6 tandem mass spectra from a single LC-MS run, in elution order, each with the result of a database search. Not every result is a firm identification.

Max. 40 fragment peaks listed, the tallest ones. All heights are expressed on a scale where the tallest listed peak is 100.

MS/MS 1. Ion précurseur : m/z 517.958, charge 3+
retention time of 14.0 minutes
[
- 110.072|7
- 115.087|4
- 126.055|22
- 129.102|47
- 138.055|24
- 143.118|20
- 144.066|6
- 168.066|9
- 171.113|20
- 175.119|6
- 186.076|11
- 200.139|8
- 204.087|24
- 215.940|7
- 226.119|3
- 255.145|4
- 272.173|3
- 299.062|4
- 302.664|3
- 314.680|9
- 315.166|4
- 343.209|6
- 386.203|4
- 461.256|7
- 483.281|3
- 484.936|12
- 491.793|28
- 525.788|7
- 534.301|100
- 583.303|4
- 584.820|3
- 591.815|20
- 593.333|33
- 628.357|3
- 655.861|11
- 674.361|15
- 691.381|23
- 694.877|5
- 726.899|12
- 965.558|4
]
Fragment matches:
175.119 → y_1
584.820 → y_10²⁺
655.861 → y_12²⁺
691.381 → y_13²⁺
461.256 → y_13³⁺
726.899 → y_14²⁺
484.936 → y_14³⁺
171.113 → b_2
143.118 → a_2
ID: VAAAADVILFAYATR
Reliability: doubtful
Also possible: none

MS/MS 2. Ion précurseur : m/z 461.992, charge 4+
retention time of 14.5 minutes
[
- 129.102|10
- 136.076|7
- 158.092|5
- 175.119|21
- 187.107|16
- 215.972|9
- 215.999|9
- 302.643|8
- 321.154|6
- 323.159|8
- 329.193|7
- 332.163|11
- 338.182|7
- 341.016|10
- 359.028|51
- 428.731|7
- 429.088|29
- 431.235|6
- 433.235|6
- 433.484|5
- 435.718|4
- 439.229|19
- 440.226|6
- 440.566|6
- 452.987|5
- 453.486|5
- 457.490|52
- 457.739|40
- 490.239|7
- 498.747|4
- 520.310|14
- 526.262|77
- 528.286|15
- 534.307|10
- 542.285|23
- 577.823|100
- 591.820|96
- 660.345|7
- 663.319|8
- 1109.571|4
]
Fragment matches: no assignments
ID: no reliable match

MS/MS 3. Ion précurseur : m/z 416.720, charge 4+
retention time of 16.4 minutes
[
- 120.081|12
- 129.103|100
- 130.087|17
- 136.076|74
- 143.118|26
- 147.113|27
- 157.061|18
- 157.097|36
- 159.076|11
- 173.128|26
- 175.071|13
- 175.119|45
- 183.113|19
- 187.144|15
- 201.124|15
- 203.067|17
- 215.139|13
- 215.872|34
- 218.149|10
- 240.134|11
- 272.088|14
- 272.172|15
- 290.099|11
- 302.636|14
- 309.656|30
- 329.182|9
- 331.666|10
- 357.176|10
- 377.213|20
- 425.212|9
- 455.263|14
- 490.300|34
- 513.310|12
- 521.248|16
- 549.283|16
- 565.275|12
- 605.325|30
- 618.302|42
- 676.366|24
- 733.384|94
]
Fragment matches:
175.119 → y_1
331.666 → b_5²⁺
240.134 → b_2-NH3
120.081 → b_2-H2O²⁺
ID: KQFEERIAAWETR
Reliability: tentative
Also possible: none

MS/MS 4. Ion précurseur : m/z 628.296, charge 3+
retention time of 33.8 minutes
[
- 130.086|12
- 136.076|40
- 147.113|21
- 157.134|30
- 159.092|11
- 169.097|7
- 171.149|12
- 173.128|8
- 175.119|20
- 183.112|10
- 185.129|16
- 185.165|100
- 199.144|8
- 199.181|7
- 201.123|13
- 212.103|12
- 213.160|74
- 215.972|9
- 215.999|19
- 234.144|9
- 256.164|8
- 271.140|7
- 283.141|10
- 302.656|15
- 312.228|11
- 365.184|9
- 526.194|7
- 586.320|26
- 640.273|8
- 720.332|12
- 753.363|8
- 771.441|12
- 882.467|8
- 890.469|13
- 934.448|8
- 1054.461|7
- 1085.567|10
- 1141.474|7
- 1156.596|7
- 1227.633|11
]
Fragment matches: no assignments
ID: no reliable match

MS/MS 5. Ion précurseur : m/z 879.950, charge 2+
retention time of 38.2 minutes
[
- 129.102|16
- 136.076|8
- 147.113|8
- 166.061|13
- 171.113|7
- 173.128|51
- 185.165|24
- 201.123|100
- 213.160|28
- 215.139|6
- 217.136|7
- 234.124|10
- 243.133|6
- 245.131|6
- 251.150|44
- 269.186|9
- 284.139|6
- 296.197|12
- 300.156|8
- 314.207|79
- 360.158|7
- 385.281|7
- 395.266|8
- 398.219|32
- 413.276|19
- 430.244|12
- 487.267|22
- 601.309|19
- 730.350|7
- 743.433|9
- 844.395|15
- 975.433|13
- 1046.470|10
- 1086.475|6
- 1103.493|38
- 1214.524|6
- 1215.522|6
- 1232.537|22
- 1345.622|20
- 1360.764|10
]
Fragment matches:
147.113 → y_1
430.244 → y_3
487.267 → y_4
601.309 → y_5
730.350 → y_6
844.395 → y_7
975.433 → y_8
1046.470 → y_9
1103.493 → y_10
1232.537 → y_11
1345.622 → y_12
201.123 → b_2
314.207 → b_3
413.276 → b_4
129.102 → y_1-H2O
1086.475 → y_10-NH3
1214.524 → y_11-H2O
296.197 → b_3-H2O
395.266 → b_4-H2O
173.128 → a_2
385.281 → a_4
185.165 → internal-VL-CO
213.160 → internal-VL
215.139 → internal-LE-CO
243.133 → internal-LE
284.139 → internal-PW
300.156 → internal-LEG
1215.522 → y_11-H2O+i
ID: TVLVLEGAMNENGPWK selected as M+1
Reliability: fairly confident
Also possible: none
Formula: C78H124N20O24S | Matched intensity: 78%

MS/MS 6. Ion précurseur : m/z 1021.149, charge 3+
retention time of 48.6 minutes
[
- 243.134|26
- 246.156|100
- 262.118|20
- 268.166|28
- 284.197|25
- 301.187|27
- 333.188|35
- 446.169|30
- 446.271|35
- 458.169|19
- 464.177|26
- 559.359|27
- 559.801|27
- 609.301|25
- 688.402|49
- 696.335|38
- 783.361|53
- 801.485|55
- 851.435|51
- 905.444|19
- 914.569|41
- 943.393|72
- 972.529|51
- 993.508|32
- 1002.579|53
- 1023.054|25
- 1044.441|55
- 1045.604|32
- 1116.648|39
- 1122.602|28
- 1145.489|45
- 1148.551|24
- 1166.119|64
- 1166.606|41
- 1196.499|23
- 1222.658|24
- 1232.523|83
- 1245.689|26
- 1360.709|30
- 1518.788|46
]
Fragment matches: no assignments
ID: unknown
Some peaks fit a peptide that may have been co-isolated: AM[Oxidation]DGMGTDEAMIIEILGTR (2+), giving y_3 333.188, y_4 446.271, y_5 559.359, y_6 688.402, y_7 801.485, y_8 914.569, y_9 1045.604, y_10 1116.648, y_11 1245.689, y_12 1360.709, y_14 1518.788

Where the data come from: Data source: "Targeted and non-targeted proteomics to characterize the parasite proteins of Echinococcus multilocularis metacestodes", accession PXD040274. Organism of origin: Echinococcus multilocularis. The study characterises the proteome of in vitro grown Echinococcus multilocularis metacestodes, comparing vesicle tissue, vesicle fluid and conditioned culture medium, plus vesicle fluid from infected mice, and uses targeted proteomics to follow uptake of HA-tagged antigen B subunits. Conditions of this sample: material: metacestode vesicle tissue; method: nanoLC C18, Q Exactive, data-dependent label-free. Digestion was done with trypsin. Fragmentation by HCD.